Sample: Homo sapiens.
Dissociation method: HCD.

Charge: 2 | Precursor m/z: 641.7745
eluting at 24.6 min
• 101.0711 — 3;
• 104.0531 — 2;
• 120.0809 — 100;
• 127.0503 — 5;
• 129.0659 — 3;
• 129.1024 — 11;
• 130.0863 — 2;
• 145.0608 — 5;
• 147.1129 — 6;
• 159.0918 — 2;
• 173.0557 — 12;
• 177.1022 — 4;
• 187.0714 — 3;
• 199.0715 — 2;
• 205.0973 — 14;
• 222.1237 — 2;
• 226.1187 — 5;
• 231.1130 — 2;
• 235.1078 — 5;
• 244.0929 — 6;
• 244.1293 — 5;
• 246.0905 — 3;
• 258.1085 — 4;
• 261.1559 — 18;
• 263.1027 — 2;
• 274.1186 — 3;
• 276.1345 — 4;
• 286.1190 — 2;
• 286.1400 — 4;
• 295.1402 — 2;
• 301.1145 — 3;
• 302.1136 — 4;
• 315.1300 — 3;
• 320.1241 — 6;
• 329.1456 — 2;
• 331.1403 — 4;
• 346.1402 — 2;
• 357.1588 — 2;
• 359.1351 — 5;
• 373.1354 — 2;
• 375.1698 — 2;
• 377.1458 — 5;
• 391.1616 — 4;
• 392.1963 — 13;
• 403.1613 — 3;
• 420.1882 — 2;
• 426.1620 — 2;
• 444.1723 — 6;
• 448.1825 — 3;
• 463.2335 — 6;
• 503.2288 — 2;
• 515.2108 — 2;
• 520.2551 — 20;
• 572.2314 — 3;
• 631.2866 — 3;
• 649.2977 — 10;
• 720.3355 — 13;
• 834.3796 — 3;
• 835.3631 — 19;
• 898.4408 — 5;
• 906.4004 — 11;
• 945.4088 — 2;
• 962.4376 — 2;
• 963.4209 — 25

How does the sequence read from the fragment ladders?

With a charge of 2+, the precursor at m/z 641.7745 amounts to 1281.534 Da as a neutral molecule.

y ladder, read from the C-terminal end, beginning with water plus a proton (19.018):
y1 147.1129: +128.0951 = K
y2 261.1559: +114.0430 = N
y3 392.1963: +131.0404 = M
y4 463.2335: +71.0372 = A
y5 520.2551: +57.0216 = G
y6 649.2977: +129.0426 = tentatively E
y7 720.3355: +71.0378 = A
y8 835.3631: +115.0276 = D
y9 906.4004: +71.0373 = A
y10 963.4209: +57.0205 = G
Remainder from the last y ion to MH+: 319.12 = residues left unassigned

b ladder, starting at 1.007 for a proton, read from the N-terminus:
b2 173.0557: +172.0484 = a gap consistent with D + G
b3 320.1241: +147.0684 = F
b4 377.1458: +57.0217 = G
b5 448.1825: +71.0367 = A

So far the sequence reads [172.0484]FGADA[129.0426]GAMNK, with masses in place of the unread parts.

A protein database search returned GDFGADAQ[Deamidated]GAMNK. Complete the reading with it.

The gap of 172.0484 is GD, calculated 172.048.
The gap of 129.0426 is Q[Deamidated], calculated 129.043.
The whole peptide comes to 1281.530 Da, against 1281.534 measured.

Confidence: 99%
Annotated peaks: y1 147.1129, y2 261.1559, y3 392.1963, y4 463.2335, y5 520.2551, y6 649.2977, y7 720.3355, y8 835.3631, y9 906.4004, y10 963.4209, b2 173.0557, b3 320.1241, b4 377.1458, b5 448.1825, y1-H2O 129.1024, y1-NH3 130.0863, y2-NH3 244.1293, y3-NH3 375.1698, y5-NH3 503.2288, y10-H2O 945.4088, b3-H2O 302.1136, b4-H2O 359.1351, a2 145.0608, a5 420.1882, int GA-CO 101.0711, int GA 129.0659, int FG-CO 177.1022, int AD 187.0714, int FG 205.0973, int DF-CO 235.1078, int GAD 244.0929, int MN 246.0905, int ADA 258.1085, int DF 263.1027, int FGA 276.1345, int GADA 315.1300, int AQ[Deamidated]GA 329.1456, int DAQ[Deamidated]G 373.1354, int DFGA 391.1616, Imm-M 104.0531, Imm-F 120.0809